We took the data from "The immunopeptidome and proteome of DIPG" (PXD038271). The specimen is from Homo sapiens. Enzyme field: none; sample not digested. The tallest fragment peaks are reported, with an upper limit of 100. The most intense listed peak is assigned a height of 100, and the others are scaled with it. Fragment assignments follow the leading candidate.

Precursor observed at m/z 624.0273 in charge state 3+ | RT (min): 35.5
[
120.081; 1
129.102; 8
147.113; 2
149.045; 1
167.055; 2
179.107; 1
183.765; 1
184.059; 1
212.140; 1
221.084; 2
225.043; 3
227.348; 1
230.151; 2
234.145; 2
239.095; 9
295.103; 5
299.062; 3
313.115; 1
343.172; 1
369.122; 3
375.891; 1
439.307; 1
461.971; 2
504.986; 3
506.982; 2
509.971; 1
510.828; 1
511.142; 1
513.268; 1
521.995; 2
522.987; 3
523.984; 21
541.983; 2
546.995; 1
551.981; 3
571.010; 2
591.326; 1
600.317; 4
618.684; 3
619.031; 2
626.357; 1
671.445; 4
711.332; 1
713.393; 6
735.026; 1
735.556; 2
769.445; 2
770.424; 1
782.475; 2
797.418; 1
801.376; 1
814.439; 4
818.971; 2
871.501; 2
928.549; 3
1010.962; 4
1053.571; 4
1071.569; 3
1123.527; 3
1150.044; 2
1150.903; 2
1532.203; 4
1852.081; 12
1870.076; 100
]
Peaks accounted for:
- y1-H2O, 129.10
- y1, 147.11
- y2, 234.15
- b3, 343.17
- y14+++, 509.97
- b11-H2O++, 591.33
- b6, 600.32
- y6, 671.45
- b7, 713.39
- b14++, 769.45
- y7-NH3, 782.48
- b8-NH3, 797.42
- b8, 814.44
- b15++, 818.97
- y8, 928.55
- b10-H2O, 1053.57
- b10, 1071.57
- prec, 1870.08
Top candidate: RADLSGITKEQPLKVSK, high, 99%
Chemical formula: C81H144N24O26
Calculated monoisotopic mass: 1869.0684 Da
Error: -4.4 ppm
Bonds covered: 10 of 16
Protein match: Alpha-1-antiproteinase (SERPINA1, P34955)
Residues: 337-353